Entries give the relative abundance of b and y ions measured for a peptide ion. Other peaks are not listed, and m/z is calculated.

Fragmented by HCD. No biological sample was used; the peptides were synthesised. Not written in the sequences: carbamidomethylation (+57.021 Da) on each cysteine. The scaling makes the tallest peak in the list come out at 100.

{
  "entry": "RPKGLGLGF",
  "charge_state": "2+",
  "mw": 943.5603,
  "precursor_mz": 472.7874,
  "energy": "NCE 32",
  "peaks": [[166.086, 89, "y1"], [223.108, 100, "y2"], [254.161, 17, "b2"], [276.684, 3, "b5++"], [305.195, 4, "b6++"], [336.192, 5, "y3"], [361.737, 18, "b7++"], [382.256, 12, "b3"], [390.248, 11, "b8++"], [393.213, 2, "y4"], [439.278, 10, "b4"], [552.362, 25, "b5"], [609.383, 59, "b6"], [691.414, 5, "y7"], [722.467, 67, "b7"], [779.489, 48, "b8"], [788.466, 4, "y8"]]
}

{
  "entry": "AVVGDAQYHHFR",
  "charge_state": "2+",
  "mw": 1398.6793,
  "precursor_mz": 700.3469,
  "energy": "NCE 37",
  "peaks": [[171.113, 100, "b2"], [175.119, 35, "y1"], [270.181, 6, "b3"], [322.187, 48, "y2"], [327.203, 1, "b4"], [442.230, 24, "b5"], [444.217, 2, "y6++"], [459.246, 69, "y3"], [471.227, 7, "b9++"], [479.736, 16, "y7++"], [513.267, 2, "b6"], [537.249, 9, "y8++"], [565.760, 22, "y9++"], [596.305, 63, "y4"], [615.294, 16, "y10++"], [664.828, 2, "y11++"], [759.369, 63, "y5"], [887.427, 33, "y6"], [941.448, 11, "b9"], [958.464, 72, "y7"], [1073.491, 20, "y8"], [1130.513, 95, "y9"], [1229.581, 52, "y10"]]
}

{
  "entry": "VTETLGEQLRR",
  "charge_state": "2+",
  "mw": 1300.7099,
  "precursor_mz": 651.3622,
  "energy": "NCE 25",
  "peaks": [[175.119, 82, "y1"], [201.123, 16, "b2"], [331.220, 9, "y2"], [379.717, 11, "y6++"], [431.214, 24, "b4"], [486.783, 100, "y8++"], [544.298, 10, "b5"], [551.304, 18, "y9++"], [572.363, 33, "y4"], [601.828, 19, "y10++"], [730.362, 10, "b7"], [758.427, 32, "y6"], [1127.605, 52, "b10"]]
}

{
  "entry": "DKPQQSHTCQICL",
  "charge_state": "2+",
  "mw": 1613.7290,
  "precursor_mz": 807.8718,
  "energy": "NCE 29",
  "peaks": [[244.129, 23, "b2"], [292.133, 100, "y2"], [405.217, 8, "y3"], [541.738, 11, "b9++"], [605.767, 84, "b10++"], [662.309, 51, "b11++"], [686.311, 40, "y11++"], [742.324, 36, "b12++"], [750.358, 13, "y12++"], [821.390, 13, "b7"], [922.438, 11, "b8"], [1018.444, 10, "y8"], [1210.527, 23, "b10"], [1323.611, 21, "b11"], [1371.614, 21, "y11"]]
}

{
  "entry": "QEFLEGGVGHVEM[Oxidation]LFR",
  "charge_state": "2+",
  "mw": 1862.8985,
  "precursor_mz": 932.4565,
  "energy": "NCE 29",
  "peaks": [[175.119, 21, "y1"], [258.108, 51, "b2"], [405.177, 51, "b3"], [609.308, 51, "y11++"], [673.830, 17, "y12++"], [730.372, 23, "y13++"], [803.906, 80, "y14++"], [1004.498, 100, "y8"], [1160.588, 20, "y10"], [1217.609, 81, "y11"], [1282.606, 63, "b12"], [1346.652, 67, "y12"], [1459.736, 25, "y13"]]
}

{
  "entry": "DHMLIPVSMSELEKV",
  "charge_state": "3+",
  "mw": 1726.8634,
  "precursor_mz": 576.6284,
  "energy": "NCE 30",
  "peaks": [[118.086, 8, "y1"], [246.181, 13, "y2"], [253.093, 7, "b2"], [305.655, 1, "b5++"], [352.695, 2, "y6++"], [354.181, 22, "b6++"], [375.224, 5, "y3"], [384.134, 13, "b3"], [418.215, 4, "y7++"], [447.231, 4, "b8++"], [461.731, 2, "y8++"], [488.308, 9, "y4"], [497.218, 41, "b4"], [559.792, 14, "y10++"], [610.302, 100, "b5"], [617.350, 7, "y5"], [704.383, 27, "y6"], [707.354, 5, "b6"], [806.423, 9, "b7"], [835.423, 11, "y7"], [893.455, 6, "b8"], [922.455, 45, "y8"], [1021.523, 4, "y9"], [1118.576, 3, "y10"]]
}

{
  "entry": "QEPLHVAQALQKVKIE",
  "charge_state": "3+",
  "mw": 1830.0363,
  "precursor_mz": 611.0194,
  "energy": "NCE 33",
  "peaks": [[148.060, 100, "y1"], [258.108, 32, "b2"], [261.145, 34, "y2"], [355.161, 7, "b3"], [389.239, 30, "y3"], [452.238, 8, "b8++"], [487.756, 9, "b9++"], [488.308, 14, "y4"], [564.343, 9, "y10++"], [613.877, 17, "y11++"], [616.403, 21, "y5"], [682.406, 31, "y12++"], [744.461, 27, "y6"], [775.410, 10, "b7"], [787.475, 48, "y14++"], [1127.678, 10, "y10"]]
}

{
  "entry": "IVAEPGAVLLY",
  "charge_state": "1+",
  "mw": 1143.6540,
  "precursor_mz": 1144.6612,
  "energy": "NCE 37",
  "peaks": [[182.081, 3, "y1"], [213.160, 100, "b2"], [284.197, 69, "b3"], [295.165, 12, "y2"], [413.239, 21, "b4"], [567.314, 15, "b6"], [635.376, 2, "y6"], [638.351, 28, "b7"], [732.429, 6, "y7"], [737.419, 10, "b8"], [850.503, 2, "b9"]]
}